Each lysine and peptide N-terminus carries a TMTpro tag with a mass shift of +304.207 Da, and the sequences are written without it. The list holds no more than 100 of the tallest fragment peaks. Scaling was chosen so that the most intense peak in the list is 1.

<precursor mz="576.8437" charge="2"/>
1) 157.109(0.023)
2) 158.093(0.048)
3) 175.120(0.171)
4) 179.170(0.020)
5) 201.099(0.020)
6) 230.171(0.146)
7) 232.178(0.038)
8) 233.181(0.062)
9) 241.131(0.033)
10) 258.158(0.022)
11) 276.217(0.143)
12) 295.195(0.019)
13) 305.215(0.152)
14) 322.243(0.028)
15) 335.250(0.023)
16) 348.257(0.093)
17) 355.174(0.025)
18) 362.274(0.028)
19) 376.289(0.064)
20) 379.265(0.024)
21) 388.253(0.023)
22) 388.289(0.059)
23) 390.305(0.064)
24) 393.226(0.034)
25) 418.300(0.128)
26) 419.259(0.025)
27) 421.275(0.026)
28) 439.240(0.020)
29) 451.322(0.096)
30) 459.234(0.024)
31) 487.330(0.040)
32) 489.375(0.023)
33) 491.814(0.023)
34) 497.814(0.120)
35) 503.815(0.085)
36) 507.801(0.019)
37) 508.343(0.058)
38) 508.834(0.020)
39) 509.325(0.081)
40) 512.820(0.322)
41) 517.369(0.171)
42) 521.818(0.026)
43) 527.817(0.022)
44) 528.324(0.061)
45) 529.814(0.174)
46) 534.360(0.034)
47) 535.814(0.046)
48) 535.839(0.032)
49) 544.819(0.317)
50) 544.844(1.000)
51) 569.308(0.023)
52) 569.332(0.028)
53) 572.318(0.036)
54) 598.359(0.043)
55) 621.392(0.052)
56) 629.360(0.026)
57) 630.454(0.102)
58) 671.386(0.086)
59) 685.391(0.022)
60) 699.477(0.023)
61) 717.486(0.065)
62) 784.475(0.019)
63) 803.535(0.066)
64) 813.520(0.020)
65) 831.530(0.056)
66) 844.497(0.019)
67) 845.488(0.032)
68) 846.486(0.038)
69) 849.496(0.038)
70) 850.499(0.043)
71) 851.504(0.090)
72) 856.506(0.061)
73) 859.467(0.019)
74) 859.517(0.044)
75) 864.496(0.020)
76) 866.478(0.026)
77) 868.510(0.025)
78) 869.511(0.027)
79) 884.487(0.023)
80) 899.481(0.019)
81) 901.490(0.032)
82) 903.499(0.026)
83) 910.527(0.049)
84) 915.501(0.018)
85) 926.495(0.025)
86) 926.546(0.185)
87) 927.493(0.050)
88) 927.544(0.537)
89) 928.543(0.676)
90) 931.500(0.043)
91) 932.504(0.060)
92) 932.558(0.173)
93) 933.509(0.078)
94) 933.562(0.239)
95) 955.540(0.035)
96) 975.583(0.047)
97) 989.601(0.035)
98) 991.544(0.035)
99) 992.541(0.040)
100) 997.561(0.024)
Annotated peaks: 175.12 -> y1 | 418.30 -> b1 | 517.37 -> b2 | 630.45 -> b3 | 717.49 -> b4 | 831.53 -> b5 | 157.11 -> y1-H2O | 158.09 -> y1-NH3 | 258.16 -> y2-CH4SO | 459.23 -> y4-CH4SO | 572.32 -> y5-CH4SO | 671.39 -> y6-CH4SO | 699.48 -> b4-H2O | 813.52 -> b5-H2O | 390.31 -> a1 | 489.38 -> a2 | 803.54 -> a5 | 544.84 -> p-CH4SO++ | 305.22 -> cleaved tag
Top hit: IVLSNM[Oxidation]R, 90%
PTMs: oxidation on M6 | Molecular formula: C43[13C]7H90N12[15N]2O14S | Mass error: +6.2 ppm | Bond coverage: 6 of 6 | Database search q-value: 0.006 | Protein match: IQ motif and SEC7 domain-containing protein 1 (Iqsec1, Q8R0S2) | Organism: Mus musculus | Precursor neutral mass: 1151.673 Da | Residues whose order the peaks leave open: none

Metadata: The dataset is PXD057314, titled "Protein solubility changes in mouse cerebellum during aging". The sample analysed here came from Mus musculus. Sample details: run type: fraction series; material: cerebellum; fraction: 20. Digestion enzyme: trypsin. For these measurements the instrument was Orbitrap Exploris 480 and fragmentation was done by HCD.